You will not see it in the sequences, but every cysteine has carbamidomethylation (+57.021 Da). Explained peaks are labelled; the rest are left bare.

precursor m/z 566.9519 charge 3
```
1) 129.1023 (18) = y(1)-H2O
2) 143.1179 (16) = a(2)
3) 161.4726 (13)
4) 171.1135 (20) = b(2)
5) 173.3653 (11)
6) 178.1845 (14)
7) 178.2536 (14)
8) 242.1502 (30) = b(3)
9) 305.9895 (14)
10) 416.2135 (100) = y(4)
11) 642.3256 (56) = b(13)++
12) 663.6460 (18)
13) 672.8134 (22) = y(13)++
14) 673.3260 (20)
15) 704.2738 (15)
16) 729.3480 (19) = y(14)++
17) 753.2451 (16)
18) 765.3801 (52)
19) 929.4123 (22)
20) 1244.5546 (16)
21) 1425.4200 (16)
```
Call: GLAIQGDKGDRGDPGDK
Reliability: probable
Molecular formula: C69H115N23O27; Calculated monoisotopic mass: 1697.8333 Da; Error: +0.3 ppm; Matched intensity: 54%; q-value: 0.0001; Protein match: Collagen alpha-1(IV) chain (LOC113501210, A0A7E5WBL6); Measured neutral mass: 1697.834 Da

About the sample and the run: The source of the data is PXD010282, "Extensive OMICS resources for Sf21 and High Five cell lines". Species in the dataset: Spodoptera frugiperda and Trichoplusia ni. Experimental condition: strain: High Five; material: cells; extract: tryptic peptides, high pH reversed-phase prefractionated; method: MaxQuant Andromeda peak list, HCD FTMS. Proteins were subjected to digestion with trypsin. Multiply charged fragments may be listed at their singly charged m/z, since the data were charge-deconvoluted.